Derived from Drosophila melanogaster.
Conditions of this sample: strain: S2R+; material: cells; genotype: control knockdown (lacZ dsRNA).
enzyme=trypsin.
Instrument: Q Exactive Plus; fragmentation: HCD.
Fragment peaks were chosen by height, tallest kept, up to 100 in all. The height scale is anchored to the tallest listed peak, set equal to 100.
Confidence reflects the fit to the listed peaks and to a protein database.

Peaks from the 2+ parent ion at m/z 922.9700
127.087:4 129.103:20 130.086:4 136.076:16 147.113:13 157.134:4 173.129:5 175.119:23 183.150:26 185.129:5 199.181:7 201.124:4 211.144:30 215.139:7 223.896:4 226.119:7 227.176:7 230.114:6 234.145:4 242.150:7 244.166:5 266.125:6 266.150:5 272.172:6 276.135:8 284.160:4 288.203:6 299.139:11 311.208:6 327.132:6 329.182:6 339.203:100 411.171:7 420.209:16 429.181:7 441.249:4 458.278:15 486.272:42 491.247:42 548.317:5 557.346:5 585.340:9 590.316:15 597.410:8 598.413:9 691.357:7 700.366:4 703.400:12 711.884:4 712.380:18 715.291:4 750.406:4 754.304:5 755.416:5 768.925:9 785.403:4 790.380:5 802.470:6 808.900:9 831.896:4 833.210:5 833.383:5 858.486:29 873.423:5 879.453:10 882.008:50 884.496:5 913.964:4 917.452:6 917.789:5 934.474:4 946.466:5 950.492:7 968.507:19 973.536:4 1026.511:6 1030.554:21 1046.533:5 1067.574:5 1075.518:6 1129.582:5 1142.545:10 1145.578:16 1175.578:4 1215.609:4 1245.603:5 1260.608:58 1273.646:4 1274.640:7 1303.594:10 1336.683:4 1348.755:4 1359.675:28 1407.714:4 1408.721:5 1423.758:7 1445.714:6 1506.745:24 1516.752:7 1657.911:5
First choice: (+26)-LAQFVDDGGNVLVAGSEK (85%); alternatively something else (15%)
Theoretical neutral mass: 1843.9316 Da; Share of listed intensity explained: 51%; Bonds covered: 13 of 17; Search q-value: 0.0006; Source protein: Dolichyl-diphosphooligosaccharide--protein glycosyltransferase 48 kDa subunit (Ost48, Q24319); Residues: 95-112
Assignments: y1-H2O = 129.103 | y1-NH3 = 130.086 | y1 = 147.113 | a2 = 183.150 | b2 = 211.144 | int. QF = 276.135 | a3 = 311.208 | b3 = 339.203 | y4 = 420.209 | a4 = 458.278 | b4 = 486.272 | y5 = 491.247 | a5 = 557.346 | b5 = 585.340 | y6 = 590.316 | b6 = 700.366 | y7 = 703.400 | y8 = 802.470 | y16-H2O^2 = 808.900 | p-H2O^2 = 913.964 | y10 = 973.536 | y11 = 1030.554 | b11 = 1142.545 | y12 = 1145.578 | y13 = 1260.608 | b13-H2O = 1336.683 | y14 = 1359.675 | b14-NH3 = 1408.721 | y15 = 1506.745